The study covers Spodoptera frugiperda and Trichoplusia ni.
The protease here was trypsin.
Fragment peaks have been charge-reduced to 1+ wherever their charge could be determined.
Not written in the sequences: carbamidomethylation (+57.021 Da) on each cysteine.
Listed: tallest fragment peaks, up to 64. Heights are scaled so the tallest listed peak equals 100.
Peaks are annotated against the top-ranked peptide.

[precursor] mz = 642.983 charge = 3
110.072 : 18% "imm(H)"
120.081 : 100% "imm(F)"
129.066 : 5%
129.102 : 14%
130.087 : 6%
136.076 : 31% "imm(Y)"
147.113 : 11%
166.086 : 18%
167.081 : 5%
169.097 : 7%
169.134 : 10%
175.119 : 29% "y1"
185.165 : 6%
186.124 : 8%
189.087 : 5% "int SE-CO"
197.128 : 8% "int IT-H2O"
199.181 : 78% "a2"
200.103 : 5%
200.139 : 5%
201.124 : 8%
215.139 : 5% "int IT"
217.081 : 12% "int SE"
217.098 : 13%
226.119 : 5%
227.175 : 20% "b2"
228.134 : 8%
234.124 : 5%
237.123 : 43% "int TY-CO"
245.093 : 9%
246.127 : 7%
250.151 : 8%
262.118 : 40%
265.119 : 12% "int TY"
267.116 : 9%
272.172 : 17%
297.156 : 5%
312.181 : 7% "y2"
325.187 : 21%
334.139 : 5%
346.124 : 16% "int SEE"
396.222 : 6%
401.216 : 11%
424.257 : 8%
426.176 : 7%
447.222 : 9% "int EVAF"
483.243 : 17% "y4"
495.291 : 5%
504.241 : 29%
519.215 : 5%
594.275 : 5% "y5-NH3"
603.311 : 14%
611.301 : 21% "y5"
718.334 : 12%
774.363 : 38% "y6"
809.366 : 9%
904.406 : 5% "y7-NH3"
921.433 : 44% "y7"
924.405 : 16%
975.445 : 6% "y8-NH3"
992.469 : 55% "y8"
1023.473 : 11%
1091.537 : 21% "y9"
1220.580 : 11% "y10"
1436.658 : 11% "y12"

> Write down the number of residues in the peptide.
The peptide is 16 residues long.

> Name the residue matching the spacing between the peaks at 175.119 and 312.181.
Subtraction gives 137.062, which matches the residue mass of histidine (H) (137.059).

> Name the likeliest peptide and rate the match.
LITYSEEVAFYQGNHR [secure]

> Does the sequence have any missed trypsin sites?
None present.